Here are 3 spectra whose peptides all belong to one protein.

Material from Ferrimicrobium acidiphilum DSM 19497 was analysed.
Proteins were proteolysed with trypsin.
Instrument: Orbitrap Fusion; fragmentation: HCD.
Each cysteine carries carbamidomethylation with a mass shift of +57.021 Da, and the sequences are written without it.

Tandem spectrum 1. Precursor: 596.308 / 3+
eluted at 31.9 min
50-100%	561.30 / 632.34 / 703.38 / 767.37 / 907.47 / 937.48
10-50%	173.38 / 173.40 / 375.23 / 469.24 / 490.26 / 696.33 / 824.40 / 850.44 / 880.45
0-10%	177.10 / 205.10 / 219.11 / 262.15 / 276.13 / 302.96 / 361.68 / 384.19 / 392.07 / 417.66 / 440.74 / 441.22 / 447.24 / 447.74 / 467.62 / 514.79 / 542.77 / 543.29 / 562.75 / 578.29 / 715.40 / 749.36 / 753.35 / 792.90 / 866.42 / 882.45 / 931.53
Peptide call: AIHSTADAIGFAAADLSR, probability 0.99
Annotated peaks: y6+ (632.34), b10+ (937.48), b8+ (767.37), y7+ (703.38), y9+ (907.47), y5+ (561.30), b9+ (880.45), y8+ (850.44), y4+ (490.26), b7+ (696.33), y3+ (375.23), b10++ (469.24), int. GF (205.10), int. GF-CO (177.10), y5-H2O+ (543.29), b11++ (542.77), b8++ (384.19), b8-H2O+ (749.36), int. GFA (276.13), b12++ (578.29), y2+ (262.15), int. FA (219.11), y16-H2O++ (792.90), b9++ (440.74)

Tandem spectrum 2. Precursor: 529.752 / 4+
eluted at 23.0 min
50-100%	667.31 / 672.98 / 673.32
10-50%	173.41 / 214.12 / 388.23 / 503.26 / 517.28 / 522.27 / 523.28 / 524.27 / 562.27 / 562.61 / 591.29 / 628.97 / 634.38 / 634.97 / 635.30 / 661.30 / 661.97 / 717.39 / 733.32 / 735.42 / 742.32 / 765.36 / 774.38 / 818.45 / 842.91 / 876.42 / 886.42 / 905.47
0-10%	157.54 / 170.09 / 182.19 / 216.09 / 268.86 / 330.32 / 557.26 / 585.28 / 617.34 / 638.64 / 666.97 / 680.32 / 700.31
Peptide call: VNMSHGTFAEHSTTIDNVR, probability 0.99
Annotated peaks: y18+++ M+1 (673.32), y18+++ (672.98), y17+++ M+1 (635.30), y4+ (503.26), y14++ (774.38), y8+ (905.47), y17+++ (634.97), y7+ (818.45), y6+ (717.39), y15+++ M+1 (562.61), b2+ (214.12), b14-NH3++ (742.32), y16++ (886.42), y15++ (842.91), y15+++ (562.27), y3+ (388.23), y16+++ (591.29), b13++ (700.31)

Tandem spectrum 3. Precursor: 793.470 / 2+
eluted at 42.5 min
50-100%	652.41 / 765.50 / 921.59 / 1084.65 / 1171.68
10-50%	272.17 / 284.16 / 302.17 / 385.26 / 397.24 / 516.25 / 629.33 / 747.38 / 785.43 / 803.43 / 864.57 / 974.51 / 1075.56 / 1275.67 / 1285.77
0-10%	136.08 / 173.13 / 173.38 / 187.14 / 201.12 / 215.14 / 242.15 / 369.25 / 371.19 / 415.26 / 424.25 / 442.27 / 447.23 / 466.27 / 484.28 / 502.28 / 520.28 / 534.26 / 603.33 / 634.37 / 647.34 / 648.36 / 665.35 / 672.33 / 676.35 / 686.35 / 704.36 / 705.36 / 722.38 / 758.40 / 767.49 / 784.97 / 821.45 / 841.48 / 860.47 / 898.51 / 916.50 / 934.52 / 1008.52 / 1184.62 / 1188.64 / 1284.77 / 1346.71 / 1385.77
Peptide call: SLTLSYGVIPAVIPR, probability 0.99
Annotated peaks: y9+ (921.59), y6+ (652.41), y11+ (1171.68), y10+ (1084.65), y7+ (765.50), b3-H2O+ (284.16), b3+ (302.17), y8+ (864.57), b4-H2O+ (397.24), y2+ (272.17), y3+ (385.26), y12+ M+1 (1285.77), b8-H2O+ (803.43), y12+ (1284.77), b2+ (201.12), b5-H2O+ (484.28), b5+ (502.28), a2+ (173.13), b8+ (821.45), b7-H2O+ (704.36), b9+ (934.52), b7+ (722.38), b4+ (415.26), b9-H2O+ (916.50), int. LT-CO (187.14), int. LT (215.14), b6+ (665.35), imm. Y (136.08), b6-H2O+ (647.34), y12-NH3++ (634.37)

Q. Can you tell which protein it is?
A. Pyruvate kinase (pyk, A0A0D8FYA1).

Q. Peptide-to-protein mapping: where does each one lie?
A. VNMSHGTFAEHSTTIDNVR (36-54), AIHSTADAIGFAAADLSR (356-373), SLTLSYGVIPAVIPR (414-428).

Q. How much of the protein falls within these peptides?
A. In residues: 52 of 491, or 11%.